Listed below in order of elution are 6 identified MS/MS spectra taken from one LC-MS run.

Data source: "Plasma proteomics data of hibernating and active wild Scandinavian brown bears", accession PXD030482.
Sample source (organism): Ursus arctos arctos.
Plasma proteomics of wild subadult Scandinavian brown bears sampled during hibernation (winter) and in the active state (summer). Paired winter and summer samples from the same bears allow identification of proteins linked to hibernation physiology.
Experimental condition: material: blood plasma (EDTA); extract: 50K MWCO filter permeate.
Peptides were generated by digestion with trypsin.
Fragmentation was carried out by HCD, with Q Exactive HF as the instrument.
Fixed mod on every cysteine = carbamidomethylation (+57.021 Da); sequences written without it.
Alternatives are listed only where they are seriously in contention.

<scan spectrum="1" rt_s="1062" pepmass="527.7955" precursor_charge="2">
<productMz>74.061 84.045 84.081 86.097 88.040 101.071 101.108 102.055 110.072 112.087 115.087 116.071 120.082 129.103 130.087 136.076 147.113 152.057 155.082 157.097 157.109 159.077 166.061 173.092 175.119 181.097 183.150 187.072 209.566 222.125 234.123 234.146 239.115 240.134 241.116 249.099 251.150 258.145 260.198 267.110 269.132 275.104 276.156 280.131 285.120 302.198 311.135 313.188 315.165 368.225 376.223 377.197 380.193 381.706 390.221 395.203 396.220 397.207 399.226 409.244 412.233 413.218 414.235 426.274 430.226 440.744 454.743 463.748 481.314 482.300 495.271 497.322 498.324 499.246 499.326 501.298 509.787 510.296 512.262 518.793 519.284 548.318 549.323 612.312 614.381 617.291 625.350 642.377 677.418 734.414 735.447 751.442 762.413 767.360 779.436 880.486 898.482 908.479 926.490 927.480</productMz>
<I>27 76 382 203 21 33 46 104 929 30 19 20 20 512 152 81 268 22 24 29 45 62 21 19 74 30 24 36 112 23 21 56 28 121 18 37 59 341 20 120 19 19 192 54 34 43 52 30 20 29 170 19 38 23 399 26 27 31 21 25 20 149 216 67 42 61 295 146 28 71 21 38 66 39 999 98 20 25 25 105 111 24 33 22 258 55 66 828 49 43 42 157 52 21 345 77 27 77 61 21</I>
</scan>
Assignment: RLCVLHEK (fairly high, 95%)
Assignments: 147.113 [y_1 +K] | 276.156 [y_2 +E] | 413.218 [y_3 +H] | 313.188 [y_5++ +VL] | 898.482 [y_7 +LC] | 430.226 [b_3 +RLC] | 642.377 [b_5 +VL] | 779.436 [b_6 +H] | 390.221 [b_6++] | 908.479 [b_7 +E] | 454.743 [b_7++] | 129.103 [y_1-H2O] | 130.087 [y_1-NH3] | 258.145 [y_2-H2O] | 395.203 [y_3-H2O] | 440.744 [y_7-H2O++] | 512.262 [b_4-NH3] | 625.350 [b_5-NH3] | 762.413 [b_6-NH3] | 381.706 [b_6-NH3++] | 614.381 [a_5] | 751.442 [a_6] | 880.486 [a_7] | 518.793 [p-H2O++] | 519.284 [p-NH3++] | 239.115 [internal-HE-CO] | 249.099 [internal-HE-H2O] | 251.150 [internal-LH] | 267.110 [internal-HE] | 380.193 [internal-LHE] | 84.045 [immonium E-H2O] | 84.081 [immonium K-NH3] | 86.097 [immonium L/I] | 101.108 [immonium K] | 102.055 [immonium E] | 110.072 [immonium H] | 112.087 [immonium R-NH3]

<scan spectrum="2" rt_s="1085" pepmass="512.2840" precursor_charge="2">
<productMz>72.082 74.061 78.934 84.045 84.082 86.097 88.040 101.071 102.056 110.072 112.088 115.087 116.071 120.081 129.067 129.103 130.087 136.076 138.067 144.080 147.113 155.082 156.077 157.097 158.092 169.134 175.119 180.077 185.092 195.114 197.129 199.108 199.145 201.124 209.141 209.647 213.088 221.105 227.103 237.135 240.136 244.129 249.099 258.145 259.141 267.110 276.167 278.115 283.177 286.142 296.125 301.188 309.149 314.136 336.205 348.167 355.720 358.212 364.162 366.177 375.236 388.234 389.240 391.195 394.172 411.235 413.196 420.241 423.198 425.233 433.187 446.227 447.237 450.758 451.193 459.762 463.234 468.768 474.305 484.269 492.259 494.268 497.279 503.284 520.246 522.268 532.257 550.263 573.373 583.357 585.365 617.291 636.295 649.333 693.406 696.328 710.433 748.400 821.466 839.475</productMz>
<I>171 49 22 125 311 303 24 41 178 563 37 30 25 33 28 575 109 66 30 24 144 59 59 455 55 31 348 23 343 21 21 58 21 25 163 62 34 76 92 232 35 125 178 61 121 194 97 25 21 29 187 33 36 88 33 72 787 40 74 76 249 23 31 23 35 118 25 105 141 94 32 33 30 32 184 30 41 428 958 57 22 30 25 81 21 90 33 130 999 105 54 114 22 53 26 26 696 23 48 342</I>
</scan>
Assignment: SPEHVVVTR (high, 99%)
Assignments: 175.119 [y_1 +R] | 276.167 [y_2 +T] | 375.236 [y_3 +V] | 474.305 [y_4 +V] | 573.373 [y_5 +V] | 710.433 [y_6 +H] | 355.720 [y_6++] | 839.475 [y_7 +E] | 420.241 [y_7++] | 468.768 [y_8++ +P] | 185.092 [b_2 +SP] | 314.136 [b_3 +E] | 451.193 [b_4 +H] | 550.263 [b_5 +V] | 649.333 [b_6 +V] | 748.400 [b_7 +V] | 425.233 [b_8++ +T] | 158.092 [y_1-NH3] | 259.141 [y_2-NH3] | 358.212 [y_3-NH3] | 693.406 [y_6-NH3] | 821.466 [y_7-H2O] | 411.235 [y_7-H2O++] | 459.762 [y_8-H2O++] | 296.125 [b_3-H2O] | 433.187 [b_4-H2O] | 532.257 [b_5-H2O] | 157.097 [a_2] | 286.142 [a_3] | 423.198 [a_4] | 522.268 [a_5] | 199.108 [internal-PE-CO] | 199.145 [internal-VV] | 201.124 [internal-VT] | 209.141 [internal-HV-CO] | 227.103 [internal-PE] | 237.135 [internal-HV] | 249.099 [internal-EH-H2O] | 267.110 [internal-EH] | 336.205 [internal-HVV] | 348.167 [internal-EHV-H2O] | 364.162 [internal-PEH] | 366.177 [internal-EHV] | 463.234 [internal-PEHV] | 72.082 [immonium V] | 74.061 [immonium T] | 84.045 [immonium E-H2O] | 102.056 [immonium E] | 110.072 [immonium H] | 112.088 [immonium R-NH3]

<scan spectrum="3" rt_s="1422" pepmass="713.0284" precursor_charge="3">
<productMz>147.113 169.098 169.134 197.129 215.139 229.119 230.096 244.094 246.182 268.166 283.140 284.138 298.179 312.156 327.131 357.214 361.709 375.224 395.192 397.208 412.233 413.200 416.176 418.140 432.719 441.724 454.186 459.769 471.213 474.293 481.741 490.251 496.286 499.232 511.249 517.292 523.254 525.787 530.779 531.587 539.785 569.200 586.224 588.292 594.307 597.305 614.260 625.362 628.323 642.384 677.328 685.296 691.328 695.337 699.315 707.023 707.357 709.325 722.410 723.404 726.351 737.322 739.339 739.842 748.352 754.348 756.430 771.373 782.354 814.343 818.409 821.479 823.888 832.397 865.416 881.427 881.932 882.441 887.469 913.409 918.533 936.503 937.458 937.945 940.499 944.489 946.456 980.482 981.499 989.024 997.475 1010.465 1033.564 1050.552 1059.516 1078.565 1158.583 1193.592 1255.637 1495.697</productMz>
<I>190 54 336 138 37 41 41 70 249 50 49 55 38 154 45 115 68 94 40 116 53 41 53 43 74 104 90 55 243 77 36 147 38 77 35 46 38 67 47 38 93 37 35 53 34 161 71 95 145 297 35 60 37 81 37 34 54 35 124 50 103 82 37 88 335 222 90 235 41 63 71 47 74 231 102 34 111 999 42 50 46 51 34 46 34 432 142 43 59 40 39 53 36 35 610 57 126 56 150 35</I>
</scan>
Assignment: CPGRPWKPVN[Deamidated]GMNPAVEVK (high, 99%)
Assignments: 147.113 [y_1 +K] | 246.182 [y_2 +V] | 375.224 [y_3 +E] | 474.293 [y_4 +V] | 642.384 [y_6 +PA] | 756.430 [y_7 +N] | 887.469 [y_8 +M] | 944.489 [y_9 +G] | 1059.516 [y_10 +N[Deamidated]] | 1158.583 [y_11 +V] | 1255.637 [y_12 +P] | 628.323 [y_12++] | 940.499 [y_17++] | 989.024 [y_18++ +P] | 471.213 [b_4] | 754.348 [b_6 +PW] | 882.441 [b_7 +K] | 441.724 [b_7++] | 490.251 [b_8++ +P] | 1078.565 [b_9 +V] | 539.785 [b_9++] | 1193.592 [b_10 +N[Deamidated]] | 597.305 [b_10++] | 691.328 [b_12++ +GM] | 1495.697 [b_13 +N] | 748.352 [b_13++] | 832.397 [b_15++ +PA] | 881.932 [b_16++ +V] | 946.456 [b_17++ +E] | 357.214 [y_3-H2O] | 625.362 [y_6-NH3] | 454.186 [b_4-NH3] | 737.322 [b_6-NH3] | 865.416 [b_7-NH3] | 432.719 [b_7-H2O++] | 481.741 [b_8-NH3++] | 530.779 [b_9-H2O++] | 588.292 [b_10-H2O++] | 739.842 [b_13-NH3++] | 823.888 [b_15-NH3++] | 937.945 [b_17-NH3++] | 230.096 [a_2] | 726.351 [a_6] | 707.023 [p-H2O+++] | 707.357 [p-NH3+++] | 169.098 [internal-PA] | 169.134 [internal-PV-CO] | 197.129 [internal-PV] | 229.119 [internal-VE] | 268.166 [internal-PAV] | 283.140 [internal-NPA] | 284.138 [internal-PW] | 312.156 [internal-PVN[Deamidated]] | 397.208 [internal-PAVE] | 412.233 [internal-PWK] | 418.140 [internal-N[Deamidated]GMN] | 614.260 [internal-PVN[Deamidated]GMN] | 722.410 [internal-PGRPWK]

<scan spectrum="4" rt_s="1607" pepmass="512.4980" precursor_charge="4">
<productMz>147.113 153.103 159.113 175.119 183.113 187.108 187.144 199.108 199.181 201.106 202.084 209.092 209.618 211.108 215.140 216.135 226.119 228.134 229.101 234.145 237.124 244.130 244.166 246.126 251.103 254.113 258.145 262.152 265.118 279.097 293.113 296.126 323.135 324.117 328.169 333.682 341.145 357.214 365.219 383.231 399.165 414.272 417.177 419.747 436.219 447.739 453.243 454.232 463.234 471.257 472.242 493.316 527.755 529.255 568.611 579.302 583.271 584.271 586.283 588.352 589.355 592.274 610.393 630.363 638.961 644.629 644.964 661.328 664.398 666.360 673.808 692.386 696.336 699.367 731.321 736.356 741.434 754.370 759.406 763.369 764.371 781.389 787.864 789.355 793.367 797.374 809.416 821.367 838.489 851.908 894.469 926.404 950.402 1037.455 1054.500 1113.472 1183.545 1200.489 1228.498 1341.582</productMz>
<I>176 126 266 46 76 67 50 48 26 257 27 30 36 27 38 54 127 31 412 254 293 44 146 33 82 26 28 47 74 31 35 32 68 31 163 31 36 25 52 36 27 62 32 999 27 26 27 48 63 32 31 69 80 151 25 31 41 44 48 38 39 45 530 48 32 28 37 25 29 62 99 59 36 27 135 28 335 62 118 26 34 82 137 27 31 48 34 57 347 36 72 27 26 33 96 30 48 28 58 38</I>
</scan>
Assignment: LNDKLDYECLDRFESK at M+2 (high, 99%)
Assignments: 147.113 [y_1 +K] | 234.145 [y_2 +S] | 666.360 [y_5 +RFE] | 333.682 [y_5++] | 781.389 [y_6 +D] | 894.469 [y_7 +L] | 447.739 [y_7++] | 1054.500 [y_8 +C] | 527.755 [y_8++] | 1183.545 [y_9 +E] | 592.274 [y_9++] | 673.808 [y_10++ +Y] | 731.321 [y_11++ +D] | 787.864 [y_12++ +L] | 851.908 [y_13++ +K] | 644.629 [y_15+++ +ND] | 228.134 [b_2 +LN] | 471.257 [b_4 +DK] | 699.367 [b_6 +LD] | 216.135 [y_2-H2O] | 763.369 [y_6-H2O] | 583.271 [y_9-H2O++] | 211.108 [b_2-NH3] | 453.243 [b_4-H2O] | 454.232 [b_4-NH3] | 357.214 [internal-DKL] | 472.242 [internal-DKLD] | 644.964 [y_15+++ isotope] | 764.371 [y_6-H2O isotope]

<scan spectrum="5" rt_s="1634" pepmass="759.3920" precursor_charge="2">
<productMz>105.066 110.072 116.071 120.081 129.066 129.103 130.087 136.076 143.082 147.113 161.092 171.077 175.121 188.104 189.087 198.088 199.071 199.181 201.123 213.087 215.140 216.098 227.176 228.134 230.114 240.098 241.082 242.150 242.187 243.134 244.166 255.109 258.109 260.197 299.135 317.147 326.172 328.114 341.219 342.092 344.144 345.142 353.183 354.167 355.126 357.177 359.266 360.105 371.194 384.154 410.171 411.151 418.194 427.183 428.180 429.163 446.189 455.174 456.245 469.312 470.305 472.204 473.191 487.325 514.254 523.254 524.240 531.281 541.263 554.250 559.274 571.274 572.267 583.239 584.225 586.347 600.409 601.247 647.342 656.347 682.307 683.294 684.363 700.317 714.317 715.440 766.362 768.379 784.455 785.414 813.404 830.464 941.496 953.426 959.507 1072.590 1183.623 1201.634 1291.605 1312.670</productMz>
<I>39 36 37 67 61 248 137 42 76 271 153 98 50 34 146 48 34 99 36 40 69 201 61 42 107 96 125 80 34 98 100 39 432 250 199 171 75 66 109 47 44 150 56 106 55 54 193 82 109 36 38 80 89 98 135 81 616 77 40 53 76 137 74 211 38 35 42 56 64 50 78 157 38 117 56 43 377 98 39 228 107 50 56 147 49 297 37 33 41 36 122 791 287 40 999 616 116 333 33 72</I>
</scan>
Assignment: TSQEIEN[Deamidated]DIQVLK (high, 99%)
Assignments: 147.113 [y_1 +K] | 260.197 [y_2 +L] | 359.266 [y_3 +V] | 487.325 [y_4 +Q] | 600.409 [y_5 +I] | 715.440 [y_6 +D] | 830.464 [y_7 +N[Deamidated]] | 959.507 [y_8 +E] | 1072.590 [y_9 +I] | 1201.634 [y_10 +E] | 189.087 [b_2 +TS] | 317.147 [b_3 +Q] | 446.189 [b_4 +E] | 559.274 [b_5 +I] | 129.103 [y_1-H2O] | 130.087 [y_1-NH3] | 242.187 [y_2-H2O] | 469.312 [y_4-H2O] | 941.496 [y_8-H2O] | 1183.623 [y_10-H2O] | 1312.670 [y_11-NH3] | 656.347 [y_11-H2O++] | 171.077 [b_2-H2O] | 299.135 [b_3-H2O] | 428.180 [b_4-H2O] | 429.163 [b_4-NH3] | 541.263 [b_5-H2O] | 161.092 [a_2] | 418.194 [a_4] | 531.281 [a_5] | 188.104 [internal-SQ-CO] | 198.088 [internal-SQ-H2O] | 215.140 [internal-EI-CO] | 216.098 [internal-SQ] | 228.134 [internal-QV] | 230.114 [internal-QE-CO] | 240.098 [internal-QE-H2O] | 242.150 [internal-IQ] | 243.134 [internal-EI] | 258.109 [internal-QE] | 341.219 [internal-IQV] | 342.092 [internal-EN[Deamidated]D-H2O] | 344.144 [internal-N[Deamidated]DI] | 345.142 [internal-SQE] | 353.183 [internal-QEI-H2O] | 357.177 [internal-DIQ] | 360.105 [internal-EN[Deamidated]D] | 371.194 [internal-QEI] | 456.245 [internal-DIQV] | 472.204 [internal-N[Deamidated]DIQ] | 473.191 [internal-IEN[Deamidated]D]

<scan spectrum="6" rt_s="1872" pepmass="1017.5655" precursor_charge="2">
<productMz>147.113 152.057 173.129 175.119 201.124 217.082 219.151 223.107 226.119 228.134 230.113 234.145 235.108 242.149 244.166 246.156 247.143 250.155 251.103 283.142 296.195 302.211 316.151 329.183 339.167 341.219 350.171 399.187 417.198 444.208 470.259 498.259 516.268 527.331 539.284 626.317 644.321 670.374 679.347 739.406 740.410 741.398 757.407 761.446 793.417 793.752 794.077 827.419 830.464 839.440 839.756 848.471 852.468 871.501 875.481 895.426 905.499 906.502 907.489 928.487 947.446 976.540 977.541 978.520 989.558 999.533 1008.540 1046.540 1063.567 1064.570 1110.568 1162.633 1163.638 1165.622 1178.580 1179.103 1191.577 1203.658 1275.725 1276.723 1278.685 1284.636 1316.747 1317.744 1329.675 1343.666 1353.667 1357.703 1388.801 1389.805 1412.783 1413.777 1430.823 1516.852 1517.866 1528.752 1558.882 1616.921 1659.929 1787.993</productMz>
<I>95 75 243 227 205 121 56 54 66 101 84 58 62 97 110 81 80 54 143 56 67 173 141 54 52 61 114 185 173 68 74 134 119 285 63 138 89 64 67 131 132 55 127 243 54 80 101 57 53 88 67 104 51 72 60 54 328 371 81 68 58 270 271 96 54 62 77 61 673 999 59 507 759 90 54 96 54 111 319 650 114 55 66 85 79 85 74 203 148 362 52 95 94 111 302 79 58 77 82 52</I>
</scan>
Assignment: SISEVQLLVSAGSPHPAIAR at M+2 (high, 99%)
Assignments: 175.119 [y_1 +R] | 246.156 [y_2 +A] | 527.331 [y_5 +PAI] | 761.446 [y_7 +PH] | 848.471 [y_8 +S] | 905.499 [y_9 +G] | 976.540 [y_10 +A] | 1063.567 [y_11 +S] | 1162.633 [y_12 +V] | 1275.725 [y_13 +L] | 1388.801 [y_14 +L] | 1516.852 [y_15 +Q] | 201.124 [b_2 +SI] | 417.198 [b_4 +SE] | 516.268 [b_5 +V] | 644.321 [b_6 +Q] | 757.407 [b_7 +L] | 830.464 [y_8-H2O] | 1046.540 [y_11-NH3] | 907.489 [y_18-H2O++] | 399.187 [b_4-H2O] | 498.259 [b_5-H2O] | 626.317 [b_6-H2O] | 739.406 [b_7-H2O] | 793.417 [b_16-NH3++] | 173.129 [a_2] | 316.151 [internal-SEV] | 341.219 [internal-VQL] | 444.208 [internal-SEVQ] | 470.259 [internal-EVQL] | 740.410 [b_7-H2O isotope] | 906.502 [y_9 isotope] | 977.541 [y_10 isotope] | 1064.570 [y_11 isotope] | 1163.638 [y_12 isotope] | 1276.723 [y_13 isotope] | 1389.805 [y_14 isotope] | 1517.866 [y_15 isotope]